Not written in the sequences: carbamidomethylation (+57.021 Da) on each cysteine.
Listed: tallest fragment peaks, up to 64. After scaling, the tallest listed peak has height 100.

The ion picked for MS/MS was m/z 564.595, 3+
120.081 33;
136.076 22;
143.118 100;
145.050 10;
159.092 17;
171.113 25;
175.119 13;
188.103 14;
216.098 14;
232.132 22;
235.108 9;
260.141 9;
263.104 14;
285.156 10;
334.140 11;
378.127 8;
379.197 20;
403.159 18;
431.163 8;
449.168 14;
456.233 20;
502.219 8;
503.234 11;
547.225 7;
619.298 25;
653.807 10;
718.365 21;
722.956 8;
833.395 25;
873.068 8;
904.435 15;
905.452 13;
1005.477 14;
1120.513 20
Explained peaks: y1 at 175.119 | y4 at 456.233 | y5 at 619.298 | y6 at 718.365 | y7 at 833.395 | y8 at 904.435 | y9 at 1005.477 | y9^2 at 503.234 | y10 at 1120.513 | y11^2 at 653.807 | b2 at 171.113 | b3 at 285.156 | a2 at 143.118 | internal NT-28 at 188.103 | internal NT at 216.098 | imm(Y) at 136.076 | imm(W) at 159.092
Best match: GINTWDTADVYSHGR
Confidence in the match: almost certain, 99%
Mods: none
Chemical formula: C73H106N22O25
Calculated mass: 1690.7699 Da
Matched intensity: 63%
Bond coverage: 11 of 14
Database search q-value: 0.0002
Protein: DNA, SC003 (AO090003001095, Q2UJS5)
Precursor neutral mass: 1690.763 Da

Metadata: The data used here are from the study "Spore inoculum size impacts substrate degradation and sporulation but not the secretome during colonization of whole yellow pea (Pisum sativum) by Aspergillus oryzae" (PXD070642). Organisms in this study: Lathyrus oleraceus and Aspergillus oryzae RIB40. Digested with trypsin. Spectrometer: Orbitrap Exploris 480.